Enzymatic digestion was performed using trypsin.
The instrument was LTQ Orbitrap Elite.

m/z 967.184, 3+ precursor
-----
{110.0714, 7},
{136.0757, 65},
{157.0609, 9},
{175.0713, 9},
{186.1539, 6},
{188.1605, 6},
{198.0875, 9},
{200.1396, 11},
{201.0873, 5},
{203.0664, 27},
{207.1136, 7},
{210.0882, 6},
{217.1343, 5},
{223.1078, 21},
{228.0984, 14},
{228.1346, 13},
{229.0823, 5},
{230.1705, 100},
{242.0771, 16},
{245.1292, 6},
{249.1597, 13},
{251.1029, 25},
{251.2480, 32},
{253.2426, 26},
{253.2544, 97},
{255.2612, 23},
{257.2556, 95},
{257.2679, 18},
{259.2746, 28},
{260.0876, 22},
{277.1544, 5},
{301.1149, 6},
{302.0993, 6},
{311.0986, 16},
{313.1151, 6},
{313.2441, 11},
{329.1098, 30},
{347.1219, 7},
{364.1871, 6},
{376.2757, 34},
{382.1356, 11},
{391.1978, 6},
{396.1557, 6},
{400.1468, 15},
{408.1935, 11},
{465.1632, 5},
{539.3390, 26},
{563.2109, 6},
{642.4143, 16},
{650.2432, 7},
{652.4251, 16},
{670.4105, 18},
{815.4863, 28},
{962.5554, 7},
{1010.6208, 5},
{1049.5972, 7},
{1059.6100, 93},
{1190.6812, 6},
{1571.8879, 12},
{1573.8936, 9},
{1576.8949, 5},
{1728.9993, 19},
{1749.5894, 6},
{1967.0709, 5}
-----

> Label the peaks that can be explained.
230.1705  cleaved tag
1059.6100  y6
136.0757  immonium Y
376.2757  y1
329.1098  b4-18
815.4863  y4
203.0664  b2
539.3390  y2
260.0876  b3
1728.9993  y10
670.4105  int(PTNK[TMT6plex])
652.4251  y3
242.0771  b3-18
400.1468  b5-18
408.1935  int(PFY)
175.0713  a2
962.5554  y5
650.2432  b7-18
347.1219  b4
391.1978  int(YIN)
563.2109  b6-18
364.1871  int(SYI)

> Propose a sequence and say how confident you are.
- SDGSAYSYINLPTNK[TMT6plex]PFYLYK[TMT6plex] (0.99)

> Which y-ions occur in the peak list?
y1, y2, y3, y4, y5, y6 and y10.